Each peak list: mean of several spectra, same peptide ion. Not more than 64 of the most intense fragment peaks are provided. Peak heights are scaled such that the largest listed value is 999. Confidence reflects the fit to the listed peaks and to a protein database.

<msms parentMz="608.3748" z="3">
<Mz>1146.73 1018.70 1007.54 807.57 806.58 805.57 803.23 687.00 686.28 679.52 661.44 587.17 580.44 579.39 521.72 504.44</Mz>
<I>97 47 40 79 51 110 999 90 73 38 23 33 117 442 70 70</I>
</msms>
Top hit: [iTRAQ8plex]-VVVLTAEEVQK[iTRAQ8plex], probability 0.90
Mods: an iTRAQ 8-plex tag on the N-terminus and an iTRAQ 8-plex tag on K11
Matched intensity: 35%
Organism: Arabidopsis thaliana
Order not shown by the fragments: V1-T5, A6-E7, E8-V9
Peak assignments:
  579.39 y2
  807.57 y4
  1007.54 y6
  504.44 y6++
  687.00 b10++
  580.44 y2 isotope

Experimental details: Sample: Arabidopsis thaliana. Fragmentation used: CID. Expect fragment mass errors of up to 0.5 m/z.